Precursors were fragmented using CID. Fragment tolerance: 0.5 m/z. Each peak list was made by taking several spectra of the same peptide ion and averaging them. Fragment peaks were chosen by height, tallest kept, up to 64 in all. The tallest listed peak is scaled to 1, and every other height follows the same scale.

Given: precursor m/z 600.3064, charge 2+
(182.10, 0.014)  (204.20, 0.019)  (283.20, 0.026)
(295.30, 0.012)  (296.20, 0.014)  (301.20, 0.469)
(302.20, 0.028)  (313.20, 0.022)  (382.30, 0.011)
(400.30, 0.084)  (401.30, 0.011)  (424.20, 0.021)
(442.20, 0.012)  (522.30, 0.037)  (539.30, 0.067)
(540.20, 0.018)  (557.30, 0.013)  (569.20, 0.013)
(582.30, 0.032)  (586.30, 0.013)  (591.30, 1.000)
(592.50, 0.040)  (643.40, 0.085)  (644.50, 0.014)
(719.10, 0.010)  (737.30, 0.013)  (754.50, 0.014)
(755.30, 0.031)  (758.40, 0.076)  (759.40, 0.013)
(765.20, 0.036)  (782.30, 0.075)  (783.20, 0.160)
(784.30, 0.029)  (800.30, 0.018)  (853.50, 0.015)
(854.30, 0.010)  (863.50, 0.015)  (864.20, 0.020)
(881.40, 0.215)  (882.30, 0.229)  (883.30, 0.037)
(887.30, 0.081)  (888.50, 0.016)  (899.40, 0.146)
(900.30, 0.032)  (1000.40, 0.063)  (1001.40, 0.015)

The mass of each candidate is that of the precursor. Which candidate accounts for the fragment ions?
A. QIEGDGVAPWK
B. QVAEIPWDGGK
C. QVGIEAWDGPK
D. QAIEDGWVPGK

It is D, QAIEDGWVPGK. Matched b and y ion counts: 0 for A, 1 for B, 4 for C and 13 for D.

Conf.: 0.99
Peak labels: 301.20: y(3)+, 400.30: y(4)+, 643.40: y(6)+, 758.40: y(7)+, 887.30: y(8)+, 1000.40: y(9)+, 313.20: b(3)+, 557.30: b(5)+, 899.40: b(8)+, 283.20: y(3)-H2O+, 424.20: b(4)-H2O+, 539.30: b(5)-H2O+, 782.30: b(7)-H2O+, 783.20: b(7)-NH3+, 881.40: b(8)-H2O+, 882.30: b(8)-NH3+, 591.30: p-H2O++, 401.30: y(4)+ isotope, 644.50: y(6)+ isotope, 759.40: y(7)+ isotope, 784.30: b(7)-NH3+ isotope, 883.30: b(8)-NH3+ isotope, 900.30: b(8)+ isotope, 1001.40: y(9)+ isotope